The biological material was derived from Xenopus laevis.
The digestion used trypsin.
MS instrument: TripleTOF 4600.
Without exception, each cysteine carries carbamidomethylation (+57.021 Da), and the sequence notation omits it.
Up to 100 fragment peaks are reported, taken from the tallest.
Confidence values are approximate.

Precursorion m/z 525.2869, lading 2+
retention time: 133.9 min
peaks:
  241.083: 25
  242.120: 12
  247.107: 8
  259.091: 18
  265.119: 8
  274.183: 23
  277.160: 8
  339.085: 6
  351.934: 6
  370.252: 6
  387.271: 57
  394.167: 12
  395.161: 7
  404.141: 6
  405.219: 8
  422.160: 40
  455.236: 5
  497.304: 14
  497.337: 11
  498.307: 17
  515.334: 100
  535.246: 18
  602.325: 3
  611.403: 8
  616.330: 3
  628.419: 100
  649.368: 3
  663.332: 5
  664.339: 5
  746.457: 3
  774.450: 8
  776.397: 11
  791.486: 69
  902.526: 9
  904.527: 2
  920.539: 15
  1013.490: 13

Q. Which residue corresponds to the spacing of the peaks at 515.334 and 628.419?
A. The match is leucine or isoleucine (L/I): gap 113.085, residue mass 113.084.

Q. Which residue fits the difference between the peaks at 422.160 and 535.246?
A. Peak-to-peak difference 113.086; matches leucine or isoleucine (L/I), residue mass 113.084.

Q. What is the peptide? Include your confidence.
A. (ac)-SEYLQLVR (prob. 99%)

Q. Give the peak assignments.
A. 241.08 -> b2-H2O, 259.09 -> b2, 274.18 -> y2, 370.25 -> y3-NH3, 387.27 -> y3, 394.17 -> a3, 404.14 -> b3-H2O, 405.22 -> YLQ internal, 422.16 -> b3, 498.31 -> y4-NH3, 515.33 -> y4, 535.25 -> b4, 611.40 -> y5-NH3, 628.42 -> y5, 774.45 -> y6-NH3, 776.40 -> b6, 791.49 -> y6, 902.53 -> y7-H2O, 920.54 -> y7

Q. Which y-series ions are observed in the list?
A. y2, y3, y4, y5, y6 and y7.